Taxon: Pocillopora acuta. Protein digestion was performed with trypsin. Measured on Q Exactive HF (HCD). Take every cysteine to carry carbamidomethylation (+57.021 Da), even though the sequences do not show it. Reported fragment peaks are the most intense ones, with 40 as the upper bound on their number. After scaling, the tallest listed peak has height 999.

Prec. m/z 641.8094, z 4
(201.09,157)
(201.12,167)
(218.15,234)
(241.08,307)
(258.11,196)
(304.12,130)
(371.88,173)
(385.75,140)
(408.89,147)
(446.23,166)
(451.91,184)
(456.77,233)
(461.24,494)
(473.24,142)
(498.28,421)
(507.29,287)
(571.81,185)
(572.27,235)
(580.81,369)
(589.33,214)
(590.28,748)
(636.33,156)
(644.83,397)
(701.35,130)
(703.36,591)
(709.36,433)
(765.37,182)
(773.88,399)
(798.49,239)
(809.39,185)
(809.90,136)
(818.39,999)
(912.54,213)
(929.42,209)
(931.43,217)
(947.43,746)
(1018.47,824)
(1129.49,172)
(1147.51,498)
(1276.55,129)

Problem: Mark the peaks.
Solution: 218.15 [y2 +AK], 461.24 [y4 +NE], 590.28 [y5 +E], 703.36 [y6 +L], 818.39 [y7 +D], 947.43 [y8 +E], 1018.47 [y9 +A], 1147.51 [y10 +E], 1276.55 [y11 +E], 798.49 [b7], 456.77 [b8²⁺ +N], 507.29 [b9²⁺ +T], 580.81 [b10²⁺ +M[+15.9949]], 644.83 [b11²⁺ +Q], 709.36 [b12²⁺ +E], 473.24 [b12³⁺], 773.88 [b13²⁺ +E], 809.39 [b14²⁺ +A], 931.43 [b16²⁺ +ED], 201.12 [y2-NH3], 572.27 [y5-H2O], 929.42 [y8-H2O], 1129.49 [y10-H2O], 498.28 [b9-H2O²⁺], 571.81 [b10-H2O²⁺], 636.33 [b11-NH3²⁺], 765.37 [b13-NH3²⁺], 201.09 [internal-EA], 258.11 [internal-QE]

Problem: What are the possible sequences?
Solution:
1. RKLEGTINTM[+15.9949]QEEAEDLENEAK [secure, 99%]

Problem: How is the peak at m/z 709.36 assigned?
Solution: That peak, m/z 709.36, is b12²⁺: the first 12 residues (RKLEGTINTMQE), charge 2+.